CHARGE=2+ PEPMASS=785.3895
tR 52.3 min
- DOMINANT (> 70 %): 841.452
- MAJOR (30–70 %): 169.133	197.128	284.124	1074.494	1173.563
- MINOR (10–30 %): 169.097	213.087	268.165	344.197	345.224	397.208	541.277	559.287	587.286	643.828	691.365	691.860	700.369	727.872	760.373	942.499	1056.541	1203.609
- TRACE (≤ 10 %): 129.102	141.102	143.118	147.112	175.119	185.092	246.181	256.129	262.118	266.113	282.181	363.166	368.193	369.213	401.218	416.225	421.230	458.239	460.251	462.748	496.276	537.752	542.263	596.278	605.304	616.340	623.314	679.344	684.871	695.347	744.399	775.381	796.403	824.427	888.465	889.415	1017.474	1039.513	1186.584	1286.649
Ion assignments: 284.12 -> b3, 1074.49 -> y9, 1173.56 -> y10, 397.21 -> b4, 727.87 -> y13(2+), 587.29 -> y10(2+), 213.09 -> b2, 760.37 -> y6, 643.83 -> y11(2+), 169.10 -> PA internal, 345.22 -> y3, 537.75 -> y9(2+), 282.18 -> PAI internal, 369.21 -> a4, 889.42 -> y7, 175.12 -> y1, 623.31 -> y5, 496.28 -> b5, 1017.47 -> y8, 266.11 -> b3-H2O, 185.09 -> a2, 1286.65 -> y11, 460.25 -> y4, 605.30 -> y5-H2O, 141.10 -> PA-CO internal, 679.34 -> y12(2+), 256.13 -> a3
Putative peptide: DPAIVGQEHYDVAR
Confidence: very high, 99%
Precursor error: +3.9 ppm; Intensity explained: 44%; Backbone bonds with an ion: 12 of 13; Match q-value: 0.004; Neutral mass: 1568.764 Da; Stretches of unproven order: V12-A13

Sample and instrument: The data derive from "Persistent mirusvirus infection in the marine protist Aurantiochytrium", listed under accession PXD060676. The study asks whether two mirusvirus-like genomic elements in the marine protist Aurantiochytrium limacinum, an episome (AurliV-1) and a chromosomal integrant (AurliV-2), are expressed and produce virions. Proteomes of cells grown in standard medium and under starvation were compared by label-free DDA and DIA LC-MS/MS to detect and quantify viral proteins. Sample details: organism: Aurantiochytrium limacinum; strain: ATCC MYA-1381. The sample was digested using trypsin. The fragmentation method was HCD, and the measurements were made on Orbitrap Fusion Lumos.